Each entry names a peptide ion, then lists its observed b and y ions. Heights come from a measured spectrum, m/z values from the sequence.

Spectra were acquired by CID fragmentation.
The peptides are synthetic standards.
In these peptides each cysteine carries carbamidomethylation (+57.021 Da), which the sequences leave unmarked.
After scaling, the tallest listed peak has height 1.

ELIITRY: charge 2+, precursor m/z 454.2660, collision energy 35
182.0812 , 0.16 <y1+>;
243.1339 , 0.11 <b2+>;
276.6606 , 0.01 <y4++>;
333.2027 , 0.14 <y5++>;
338.1823 , 0.61 <y2+>;
356.2180 , 0.10 <b3+>;
363.7291 , 0.03 <b6++>;
439.2299 , 1.00 <y3+>;
469.3021 , 0.03 <b4+>;
552.3140 , 0.73 <y4+>;
665.3981 , 0.20 <y5+>;
726.4509 , 0.15 <b6+>

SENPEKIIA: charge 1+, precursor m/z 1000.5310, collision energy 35
444.3181 , 0.05 <y4+>;
557.2202 , 0.08 <b5+>;
670.4134 , 0.13 <y6+>;
685.3151 , 0.15 <b6+>;
784.4564 , 0.12 <y7+>;
798.3992 , 1.00 <b7+>;
911.4833 , 1.00 <b8+>

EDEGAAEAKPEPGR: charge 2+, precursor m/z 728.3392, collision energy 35
329.1932 , 0.41 <y3+>;
477.7538 , 0.04 <y9++>;
502.1780 , 0.02 <b5+>;
541.7831 , 0.14 <y11++>;
555.2885 , 1.00 <y5+>;
573.2151 , 0.04 <b6+>;
606.3044 , 0.47 <y12++>;
663.8179 , 0.06 <y13++>;
683.3835 , 0.18 <y6+>;
702.2577 , 0.10 <b7+>;
754.4206 , 0.37 <y7+>;
773.2948 , 0.08 <b8+>;
883.4632 , 0.14 <y8+>;
901.3898 , 0.06 <b9+>;
954.5003 , 0.14 <y9+>;
1127.4851 , 0.22 <b11+>

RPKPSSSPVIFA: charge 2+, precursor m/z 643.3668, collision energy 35
237.1234 , 0.11 <y2+>;
254.1611 , 0.19 <b2+>;
350.2074 , 0.04 <y3+>;
382.2561 , 0.05 <b3+>;
419.2325 , 0.01 <b8++>;
468.7667 , 0.18 <b9++>;
516.7899 , 0.24 <y10++>;
525.3087 , 1.00 <b10++>;
546.3286 , 0.07 <y5+>;
565.3162 , 0.01 <y11++>;
566.3409 , 0.02 <b5+>;
598.8430 , 0.81 <b11++>;
653.3729 , 0.02 <b6+>;
740.4050 , 0.08 <b7+>;
904.4775 , 0.03 <y9+>;
936.5261 , 0.23 <b9+>;
1032.5724 , 0.08 <y10+>;
1049.6102 , 0.25 <b10+>

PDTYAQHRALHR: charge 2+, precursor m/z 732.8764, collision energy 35
494.7810 , 0.01 <y8++>;
496.2990 , 0.04 <y4+>;
626.8365 , 1.00 <y10++>;
645.8206 , 0.03 <b11++>;
676.2937 , 0.03 <b6+>;
684.3500 , 0.02 <y11++>;
969.4537 , 0.02 <b8+>;
1153.5748 , 0.03 <b10+>;
1290.6338 , 0.10 <b11+>

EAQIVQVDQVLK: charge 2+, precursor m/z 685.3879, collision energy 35
260.1969 , 0.05 <y2+>;
329.1456 , 0.12 <b3+>;
359.2653 , 0.05 <y3+>;
415.2425 , 0.01 <y7++>;
442.2296 , 0.13 <b4+>;
464.7767 , 0.01 <y8++>;
487.3239 , 0.10 <y4+>;
521.3188 , 0.02 <y9++>;
541.2980 , 0.24 <b5+>;
585.3481 , 0.22 <y10++>;
602.3508 , 0.41 <y5+>;
620.8666 , 0.05 <y11++>;
669.3566 , 0.08 <b6+>;
701.4192 , 0.32 <y6+>;
768.4250 , 0.13 <b7+>;
829.4778 , 1.00 <y7+>;
883.4520 , 0.06 <b8+>;
928.5462 , 0.73 <y8+>;
1011.5106 , 0.05 <b9+>;
1041.6302 , 0.20 <y9+>;
1110.5790 , 0.10 <b10+>;
1169.6888 , 0.01 <y10+>;
1223.6631 , 0.19 <b11+>

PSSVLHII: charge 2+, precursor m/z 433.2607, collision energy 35
132.1019 , 0.24 <y1+>;
185.0921 , 0.08 <b2+>;
245.1860 , 0.27 <y2+>;
272.1241 , 0.01 <b3+>;
297.7023 , 0.03 <y5++>;
311.1714 , 0.38 <b6++>;
341.2183 , 0.02 <y6++>;
367.7134 , 1.00 <b7++>;
371.1925 , 0.06 <b4+>;
382.2449 , 0.10 <y3+>;
484.2766 , 0.04 <b5+>;
495.3289 , 0.08 <y4+>;
594.3973 , 0.05 <y5+>;
621.3355 , 0.41 <b6+>;
681.4294 , 0.20 <y6+>;
734.4196 , 0.79 <b7+>;
768.4614 , 0.12 <y7+>

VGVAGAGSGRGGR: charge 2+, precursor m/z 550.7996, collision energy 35
157.0972 , 0.03 <b2+>;
175.1190 , 0.18 <y1+>;
232.1404 , 0.03 <y2+>;
256.1656 , 0.31 <b3+>;
289.1619 , 0.37 <y3+>;
295.1619 , 0.03 <y6++>;
323.6726 , 0.10 <y7++>;
327.2027 , 0.10 <b4+>;
359.1912 , 0.18 <y8++>;
384.2242 , 0.10 <b5+>;
387.7019 , 0.40 <y9++>;
423.2205 , 0.85 <y10++>;
435.2330 , 0.03 <b11++>;
445.2630 , 0.03 <y4+>;
455.2613 , 0.16 <b6+>;
463.7438 , 0.05 <b12++>;
472.7547 , 0.55 <y11++>;
501.2654 , 1.00 <y12++>;
502.2845 , 0.18 <y5+>;
512.2827 , 0.10 <b7+>;
589.3165 , 0.13 <y6+>;
599.3148 , 0.03 <b8+>;
646.3380 , 0.47 <y7+>;
656.3362 , 0.02 <b9+>;
717.3751 , 0.18 <y8+>;
774.3965 , 0.45 <y9+>;
812.4373 , 0.29 <b10+>;
845.4337 , 0.31 <y10+>;
869.4588 , 0.05 <b11+>;
926.4802 , 0.42 <b12+>;
944.5021 , 0.53 <y11+>;
1001.5235 , 0.03 <y12+>

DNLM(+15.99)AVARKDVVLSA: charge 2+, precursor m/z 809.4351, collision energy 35
343.1612 , 0.16 <b3+>;
479.7876 , 0.05 <y9++>;
488.3079 , 0.05 <y5+>;
490.1966 , 0.16 <b4+>;
561.2337 , 0.21 <b5+>;
565.7848 , 0.21 <b10++>;
615.3190 , 0.37 <b11++>;
660.3021 , 0.26 <b6+>;
664.8532 , 0.32 <b12++>;
694.9001 , 0.16 <y13++>;
721.3952 , 0.79 <b13++>;
731.4298 , 0.21 <y7+>;
751.9216 , 0.53 <y14++>;
764.9113 , 1.00 <b14++>;
887.5309 , 0.37 <y8+>;
958.5680 , 0.21 <y9+>;
1015.5353 , 0.21 <b9+>;
1057.6365 , 0.16 <y10+>;
1128.6736 , 0.11 <y11+>;
1130.5623 , 0.26 <b10+>;
1229.6307 , 0.21 <b11+>;
1328.6991 , 0.11 <b12+>

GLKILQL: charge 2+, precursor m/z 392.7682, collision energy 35
132.1019 , 0.25 <y1+>;
171.1128 , 0.16 <b2+>;
260.1605 , 0.25 <y2+>;
299.2078 , 0.07 <b3+>;
327.2209 , 0.47 <b6++>;
364.2574 , 0.02 <y6++>;
373.2445 , 0.06 <y3+>;
412.2918 , 0.08 <b4+>;
486.3286 , 0.17 <y4+>;
525.3759 , 0.40 <b5+>;
614.4236 , 0.47 <y5+>;
653.4344 , 1.00 <b6+>

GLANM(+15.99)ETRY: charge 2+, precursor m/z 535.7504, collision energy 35
171.1128 , 0.02 <b2+>;
182.0812 , 0.01 <y1+>;
242.1499 , 0.02 <b3+>;
338.1823 , 0.06 <y2+>;
358.1576 , 0.02 <y5++>;
415.1791 , 0.06 <y6++>;
439.2299 , 0.06 <y3+>;
445.2134 , 0.16 <b8++>;
450.6976 , 0.20 <y7++>;
503.2282 , 0.11 <b5+>;
507.2397 , 1.00 <y8++>;
568.2725 , 0.05 <y4+>;
632.2708 , 0.02 <b6+>;
715.3079 , 0.05 <y5+>;
733.3185 , 0.01 <b7+>;
829.3509 , 0.09 <y6+>;
889.4196 , 0.03 <b8+>;
900.3880 , 0.06 <y7+>